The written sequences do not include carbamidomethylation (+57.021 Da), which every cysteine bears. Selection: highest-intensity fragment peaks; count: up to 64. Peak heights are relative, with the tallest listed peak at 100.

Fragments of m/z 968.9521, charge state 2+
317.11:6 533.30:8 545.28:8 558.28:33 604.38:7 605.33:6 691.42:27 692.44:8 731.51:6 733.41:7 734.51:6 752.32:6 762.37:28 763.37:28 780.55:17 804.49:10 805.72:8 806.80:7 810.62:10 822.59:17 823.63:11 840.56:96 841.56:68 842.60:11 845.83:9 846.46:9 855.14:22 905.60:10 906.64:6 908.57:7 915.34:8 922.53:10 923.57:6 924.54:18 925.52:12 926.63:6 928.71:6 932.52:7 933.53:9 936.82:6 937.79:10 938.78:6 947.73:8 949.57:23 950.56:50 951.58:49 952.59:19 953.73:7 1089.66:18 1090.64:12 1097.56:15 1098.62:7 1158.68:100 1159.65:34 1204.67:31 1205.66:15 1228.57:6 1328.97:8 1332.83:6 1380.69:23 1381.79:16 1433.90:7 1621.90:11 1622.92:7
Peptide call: DIQM[Oxidation]TQS[Formyl]PSTLSASVGDR
Assignment confidence: 40%
Neutral mass: 1935.890 Da
Peaks accounted for:
m/z 1204.67: y12
m/z 691.42: y7
m/z 855.14: y16++
m/z 1089.66: y11
m/z 1205.66: y12 isotope
m/z 1090.64: y11 isotope
m/z 804.49: y8
m/z 905.60: y9
m/z 533.30: y5
m/z 545.28: y11++
m/z 692.44: y7 isotope
m/z 604.38: y6
m/z 1433.90: y14
m/z 733.41: b6
m/z 906.64: y9 isotope
m/z 1332.83: y13
m/z 1228.57: b11-H2O

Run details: The sample was taken from Homo sapiens. The study compares the proteome of ruptured (ulcerated) regions of human carotid atherosclerotic plaques with stable plaque tissue from the same specimens, using the PROTOMAP approach. Peptides were produced with trypsin as the protease. Acquired with CID fragmentation. The fragment scans are low resolution (about ±0.5 m/z).